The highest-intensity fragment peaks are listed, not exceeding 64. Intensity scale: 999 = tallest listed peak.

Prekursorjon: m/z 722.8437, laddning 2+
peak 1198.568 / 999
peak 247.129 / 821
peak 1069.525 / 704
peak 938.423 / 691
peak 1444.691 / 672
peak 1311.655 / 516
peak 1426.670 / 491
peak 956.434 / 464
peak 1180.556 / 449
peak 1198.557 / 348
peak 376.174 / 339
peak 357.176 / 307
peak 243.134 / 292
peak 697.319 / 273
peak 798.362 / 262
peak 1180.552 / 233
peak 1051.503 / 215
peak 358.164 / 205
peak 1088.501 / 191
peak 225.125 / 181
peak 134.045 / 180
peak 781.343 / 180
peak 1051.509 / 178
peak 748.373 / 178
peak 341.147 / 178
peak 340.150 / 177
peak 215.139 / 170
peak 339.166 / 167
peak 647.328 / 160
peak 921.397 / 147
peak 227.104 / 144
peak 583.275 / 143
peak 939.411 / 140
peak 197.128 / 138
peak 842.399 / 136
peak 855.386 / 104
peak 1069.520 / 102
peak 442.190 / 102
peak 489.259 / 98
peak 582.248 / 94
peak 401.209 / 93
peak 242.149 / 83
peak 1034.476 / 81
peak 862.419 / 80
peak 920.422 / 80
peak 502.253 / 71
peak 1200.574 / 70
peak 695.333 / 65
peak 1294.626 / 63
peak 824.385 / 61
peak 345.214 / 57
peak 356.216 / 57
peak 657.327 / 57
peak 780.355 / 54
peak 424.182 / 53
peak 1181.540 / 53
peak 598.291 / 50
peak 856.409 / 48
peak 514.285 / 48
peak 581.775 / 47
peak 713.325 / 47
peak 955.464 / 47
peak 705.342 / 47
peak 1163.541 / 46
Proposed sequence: QLDPENTGTIELD
Match probability: 99%
Next best: none close
PTMs: none
Molecular formula: C60H97N15O26
Calculated monoisotopic mass: 1443.6729 Da
Bond coverage: 10 of 12
Protein: Calpain-2 catalytic subunit (CAPN2, P17655)
Location: 678-690
Matched peaks: 134.045 is y1, 197.128 is internal TI-H2O, 215.139 is internal TI, 225.125 is b2-NH3, 227.104 is internal PE, 242.149 is b2, 243.134 is internal IE, 247.129 is y2, 339.166 is b3-H2O, 340.150 is b3-NH3, 341.147 is internal PEN, 356.216 is internal IEL, 357.176 is b3, 358.164 is y3-H2O, 376.174 is y3, 489.259 is y4, 583.275 is b5, 647.328 is y6, 697.319 is b6, 748.373 is y7, 780.355 is b7-H2O, 781.343 is b7-NH3, 798.362 is b7, 855.386 is b8, 862.419 is y8, 938.423 is b9-H2O, 939.411 is b9-NH3, 956.434 is b9, 1051.503 is b10-H2O, 1069.520 is b10, 1088.501 is y10, 1180.552 is b11-H2O, 1181.540 is b11-NH3, 1198.557 is b11, 1294.626 is b12-NH3, 1311.655 is b12, 1444.691 is parent

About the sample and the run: organism=Homo sapiens. The digestion used trypsin. The mass spectrometer used for acquisition was TripleTOF 5600.